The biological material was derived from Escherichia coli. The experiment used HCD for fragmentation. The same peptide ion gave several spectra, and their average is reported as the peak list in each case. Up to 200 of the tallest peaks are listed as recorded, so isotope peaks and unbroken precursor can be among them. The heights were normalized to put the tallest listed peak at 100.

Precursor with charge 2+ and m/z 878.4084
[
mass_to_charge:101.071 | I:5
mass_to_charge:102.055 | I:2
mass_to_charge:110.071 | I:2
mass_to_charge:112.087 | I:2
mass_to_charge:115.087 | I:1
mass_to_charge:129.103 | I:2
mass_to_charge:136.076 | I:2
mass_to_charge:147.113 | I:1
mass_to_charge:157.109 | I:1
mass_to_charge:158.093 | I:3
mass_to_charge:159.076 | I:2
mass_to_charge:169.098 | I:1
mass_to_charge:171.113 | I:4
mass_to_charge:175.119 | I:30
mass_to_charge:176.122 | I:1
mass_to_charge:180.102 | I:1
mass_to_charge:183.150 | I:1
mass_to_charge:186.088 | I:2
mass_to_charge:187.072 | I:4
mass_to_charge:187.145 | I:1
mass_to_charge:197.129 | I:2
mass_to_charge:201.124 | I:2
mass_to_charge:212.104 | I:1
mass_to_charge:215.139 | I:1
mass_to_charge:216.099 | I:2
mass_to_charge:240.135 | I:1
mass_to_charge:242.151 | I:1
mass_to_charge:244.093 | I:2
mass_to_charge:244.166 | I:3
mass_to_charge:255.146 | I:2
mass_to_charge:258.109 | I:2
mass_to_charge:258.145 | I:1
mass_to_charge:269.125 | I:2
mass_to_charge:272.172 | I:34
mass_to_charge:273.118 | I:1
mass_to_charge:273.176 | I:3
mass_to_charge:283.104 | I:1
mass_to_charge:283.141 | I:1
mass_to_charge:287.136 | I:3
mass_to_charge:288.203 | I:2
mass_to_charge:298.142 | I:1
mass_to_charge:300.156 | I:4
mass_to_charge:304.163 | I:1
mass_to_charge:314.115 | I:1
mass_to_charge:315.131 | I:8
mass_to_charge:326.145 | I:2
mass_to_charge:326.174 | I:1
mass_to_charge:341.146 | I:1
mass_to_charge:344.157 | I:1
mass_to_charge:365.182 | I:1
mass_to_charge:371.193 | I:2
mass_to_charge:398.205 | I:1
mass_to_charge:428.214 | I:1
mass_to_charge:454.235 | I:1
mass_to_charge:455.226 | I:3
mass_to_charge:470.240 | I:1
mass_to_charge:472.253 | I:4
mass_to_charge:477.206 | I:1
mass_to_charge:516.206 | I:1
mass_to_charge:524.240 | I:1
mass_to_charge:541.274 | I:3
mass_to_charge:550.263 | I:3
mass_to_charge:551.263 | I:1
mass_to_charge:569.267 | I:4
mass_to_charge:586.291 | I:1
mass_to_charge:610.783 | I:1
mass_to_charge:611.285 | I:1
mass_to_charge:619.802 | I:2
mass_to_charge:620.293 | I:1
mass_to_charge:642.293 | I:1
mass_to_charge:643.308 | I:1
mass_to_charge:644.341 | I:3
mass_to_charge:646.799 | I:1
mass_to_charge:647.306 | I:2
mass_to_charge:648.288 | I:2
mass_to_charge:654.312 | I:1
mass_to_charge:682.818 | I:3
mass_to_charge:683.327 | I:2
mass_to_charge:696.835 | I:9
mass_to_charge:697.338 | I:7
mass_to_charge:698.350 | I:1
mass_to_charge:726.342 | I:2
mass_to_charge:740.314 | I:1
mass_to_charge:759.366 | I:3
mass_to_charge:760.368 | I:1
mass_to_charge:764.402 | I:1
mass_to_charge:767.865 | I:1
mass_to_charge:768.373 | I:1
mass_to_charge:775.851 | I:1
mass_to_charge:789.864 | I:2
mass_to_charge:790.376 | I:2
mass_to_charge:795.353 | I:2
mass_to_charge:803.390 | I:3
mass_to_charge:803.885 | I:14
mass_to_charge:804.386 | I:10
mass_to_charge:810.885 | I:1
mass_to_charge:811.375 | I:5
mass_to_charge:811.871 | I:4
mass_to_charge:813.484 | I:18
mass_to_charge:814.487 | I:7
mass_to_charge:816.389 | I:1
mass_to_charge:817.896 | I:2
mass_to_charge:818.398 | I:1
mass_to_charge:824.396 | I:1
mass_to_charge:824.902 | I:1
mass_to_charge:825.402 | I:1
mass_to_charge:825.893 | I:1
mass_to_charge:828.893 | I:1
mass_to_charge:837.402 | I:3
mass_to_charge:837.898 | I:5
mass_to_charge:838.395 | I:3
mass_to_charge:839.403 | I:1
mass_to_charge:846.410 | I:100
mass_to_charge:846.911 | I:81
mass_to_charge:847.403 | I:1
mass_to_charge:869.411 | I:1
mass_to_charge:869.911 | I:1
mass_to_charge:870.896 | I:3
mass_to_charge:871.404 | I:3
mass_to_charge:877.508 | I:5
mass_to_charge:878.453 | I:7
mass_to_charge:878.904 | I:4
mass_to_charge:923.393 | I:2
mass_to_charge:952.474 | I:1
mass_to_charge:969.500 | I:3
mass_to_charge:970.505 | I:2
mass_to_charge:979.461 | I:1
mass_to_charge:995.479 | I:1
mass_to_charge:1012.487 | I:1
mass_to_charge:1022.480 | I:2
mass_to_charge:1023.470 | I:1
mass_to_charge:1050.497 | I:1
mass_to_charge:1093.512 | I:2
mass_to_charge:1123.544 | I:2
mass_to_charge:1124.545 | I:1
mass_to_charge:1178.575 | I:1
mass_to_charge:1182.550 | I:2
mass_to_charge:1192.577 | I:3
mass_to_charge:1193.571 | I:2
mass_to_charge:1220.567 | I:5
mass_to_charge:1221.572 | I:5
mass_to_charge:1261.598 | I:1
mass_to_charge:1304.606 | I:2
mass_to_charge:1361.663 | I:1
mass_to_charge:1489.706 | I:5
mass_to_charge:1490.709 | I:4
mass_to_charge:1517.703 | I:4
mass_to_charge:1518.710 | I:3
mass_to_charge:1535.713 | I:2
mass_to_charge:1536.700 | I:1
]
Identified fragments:
175.119,y1
304.163,y2
472.253,y4
586.291,y5
643.308,y6
790.376,y7
171.113,b2
157.109,y1-H2O
158.093,y1-NH3
287.136,y2-NH3
454.235,y4-H2O
455.226,y4-NH3
569.267,y5-NH3
1220.567,b12-CH4SO
1517.703,b15-CH4SO
846.410,precursor-CH4SO²⁺
869.411,precursor-H2O²⁺
869.911,precursor-NH3²⁺
101.071,imm(Q)
102.055,imm(E)
112.087,imm(R-NH3)
176.122,y1 13C
846.911,precursor-CH4SO²⁺ 13C
847.403,precursor-CH4SO²⁺ 13C2
1221.572,b12-CH4SO 13C
1518.710,b15-CH4SO 13C
Candidates:
#1 LGEAM[Oxidation]QAVQFGNPAER with a sodium ion in place of a proton (+21.982 Da) (unlocalised), probability 0.90
Protein match: Lactaldehyde dehydrogenase (aldA, P25553)
Position in protein: 305-320